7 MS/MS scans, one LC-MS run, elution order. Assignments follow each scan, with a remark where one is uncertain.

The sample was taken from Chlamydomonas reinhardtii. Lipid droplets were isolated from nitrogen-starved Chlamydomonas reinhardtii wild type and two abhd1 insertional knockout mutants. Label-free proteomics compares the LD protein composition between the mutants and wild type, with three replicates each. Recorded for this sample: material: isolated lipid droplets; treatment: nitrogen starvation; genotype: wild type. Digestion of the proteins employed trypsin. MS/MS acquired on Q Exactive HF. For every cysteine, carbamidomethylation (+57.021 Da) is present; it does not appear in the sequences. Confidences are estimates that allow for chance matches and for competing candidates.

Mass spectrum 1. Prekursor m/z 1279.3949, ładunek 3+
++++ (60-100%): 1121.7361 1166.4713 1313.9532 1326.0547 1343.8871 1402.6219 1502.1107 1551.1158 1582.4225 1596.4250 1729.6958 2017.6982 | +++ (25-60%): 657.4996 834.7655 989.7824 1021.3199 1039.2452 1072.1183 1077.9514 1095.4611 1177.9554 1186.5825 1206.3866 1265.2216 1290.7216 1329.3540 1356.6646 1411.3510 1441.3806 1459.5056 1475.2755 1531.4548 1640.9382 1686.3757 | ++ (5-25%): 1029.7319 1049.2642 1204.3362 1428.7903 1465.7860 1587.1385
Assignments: none made
Proposed sequence: no reliable match

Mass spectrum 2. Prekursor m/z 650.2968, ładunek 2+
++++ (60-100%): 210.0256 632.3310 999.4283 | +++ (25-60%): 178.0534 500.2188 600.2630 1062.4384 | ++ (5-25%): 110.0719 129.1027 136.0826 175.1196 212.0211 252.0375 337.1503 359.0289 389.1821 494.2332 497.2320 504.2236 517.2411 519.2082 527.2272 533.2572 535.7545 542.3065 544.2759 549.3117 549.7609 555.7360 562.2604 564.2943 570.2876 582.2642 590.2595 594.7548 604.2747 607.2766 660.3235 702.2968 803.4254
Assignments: none made
Proposed sequence: no peptide assigned

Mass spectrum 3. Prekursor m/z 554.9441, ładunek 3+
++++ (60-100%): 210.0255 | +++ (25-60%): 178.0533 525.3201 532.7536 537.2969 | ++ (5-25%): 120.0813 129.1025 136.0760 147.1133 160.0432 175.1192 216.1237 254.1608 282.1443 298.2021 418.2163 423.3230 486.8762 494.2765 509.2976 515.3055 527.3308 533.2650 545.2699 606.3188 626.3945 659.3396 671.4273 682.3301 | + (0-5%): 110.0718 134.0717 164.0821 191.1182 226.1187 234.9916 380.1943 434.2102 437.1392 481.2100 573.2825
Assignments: none made
Proposed sequence: unknown

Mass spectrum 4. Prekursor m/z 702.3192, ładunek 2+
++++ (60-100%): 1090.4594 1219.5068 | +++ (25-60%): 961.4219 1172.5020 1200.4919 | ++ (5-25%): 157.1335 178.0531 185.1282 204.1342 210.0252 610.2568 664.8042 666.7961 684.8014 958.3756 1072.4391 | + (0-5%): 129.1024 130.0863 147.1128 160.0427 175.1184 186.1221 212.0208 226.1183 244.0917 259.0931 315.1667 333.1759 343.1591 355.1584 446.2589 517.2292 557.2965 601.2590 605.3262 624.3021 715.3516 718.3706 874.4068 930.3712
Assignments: none made
Proposed sequence: not identified

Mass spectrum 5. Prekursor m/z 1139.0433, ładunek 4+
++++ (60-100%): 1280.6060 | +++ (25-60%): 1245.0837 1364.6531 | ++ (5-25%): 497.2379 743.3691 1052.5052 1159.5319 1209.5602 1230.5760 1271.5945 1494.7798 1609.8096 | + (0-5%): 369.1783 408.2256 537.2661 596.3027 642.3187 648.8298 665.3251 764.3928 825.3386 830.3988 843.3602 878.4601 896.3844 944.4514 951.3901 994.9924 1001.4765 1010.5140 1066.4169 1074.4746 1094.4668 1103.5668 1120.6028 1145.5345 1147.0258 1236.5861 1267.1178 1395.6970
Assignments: none made
Proposed sequence: unknown

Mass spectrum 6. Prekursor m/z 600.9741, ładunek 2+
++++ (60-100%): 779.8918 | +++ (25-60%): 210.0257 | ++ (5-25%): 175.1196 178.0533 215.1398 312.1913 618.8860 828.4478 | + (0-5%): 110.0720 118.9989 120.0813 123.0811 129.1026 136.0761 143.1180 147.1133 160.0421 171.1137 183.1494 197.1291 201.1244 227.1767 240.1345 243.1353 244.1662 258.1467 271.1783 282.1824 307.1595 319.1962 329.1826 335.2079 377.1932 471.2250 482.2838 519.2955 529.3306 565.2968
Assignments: none made
Proposed sequence: no confident match

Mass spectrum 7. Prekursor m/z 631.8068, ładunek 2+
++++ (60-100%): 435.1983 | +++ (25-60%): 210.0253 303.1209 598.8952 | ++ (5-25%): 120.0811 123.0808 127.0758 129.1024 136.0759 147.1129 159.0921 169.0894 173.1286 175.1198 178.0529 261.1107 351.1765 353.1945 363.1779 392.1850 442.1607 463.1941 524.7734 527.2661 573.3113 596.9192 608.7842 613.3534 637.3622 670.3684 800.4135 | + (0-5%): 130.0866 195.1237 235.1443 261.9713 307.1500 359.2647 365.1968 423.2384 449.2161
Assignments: none made
Proposed sequence: unknown